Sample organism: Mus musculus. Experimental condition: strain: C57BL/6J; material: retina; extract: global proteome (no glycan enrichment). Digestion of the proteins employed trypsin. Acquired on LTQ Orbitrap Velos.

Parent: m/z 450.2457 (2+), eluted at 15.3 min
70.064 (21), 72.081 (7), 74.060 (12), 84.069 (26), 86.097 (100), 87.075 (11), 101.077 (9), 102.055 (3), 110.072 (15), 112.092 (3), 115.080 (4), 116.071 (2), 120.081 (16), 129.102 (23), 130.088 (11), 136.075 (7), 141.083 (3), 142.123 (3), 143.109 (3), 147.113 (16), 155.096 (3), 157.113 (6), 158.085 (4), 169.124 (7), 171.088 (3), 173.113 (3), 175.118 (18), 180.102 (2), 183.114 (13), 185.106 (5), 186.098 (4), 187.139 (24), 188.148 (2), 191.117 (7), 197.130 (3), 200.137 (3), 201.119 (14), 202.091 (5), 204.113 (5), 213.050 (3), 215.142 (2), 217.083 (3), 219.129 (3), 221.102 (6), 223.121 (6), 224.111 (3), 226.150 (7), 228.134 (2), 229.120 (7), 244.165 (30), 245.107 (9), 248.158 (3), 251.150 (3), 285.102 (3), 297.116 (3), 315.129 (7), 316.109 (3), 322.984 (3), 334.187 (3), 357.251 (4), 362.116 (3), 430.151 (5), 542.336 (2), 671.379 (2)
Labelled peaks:
70.064,P immonium
86.097,L/I immonium
102.055,E immonium
129.102,y1-H2O
130.088,y1-NH3
147.113,y1
201.119,a2
229.120,b2
244.165,y2
315.129,internal EAN
357.251,y3
542.336,y5
671.379,y6
Top hit: LDEANLPK
Probability correct: 0.99
Competing matches: none in contention
PTMs: none
Calculated monoisotopic mass: 898.4760 Da
Error: +0.9 ppm
Backbone bonds with an ion: 5 of 7
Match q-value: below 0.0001
Protein match: Tumor necrosis factor alpha-induced protein 3 (Tnfaip3, Q60769)
Species: Mus musculus
Stretches of unproven order: L1-D2, A4-N5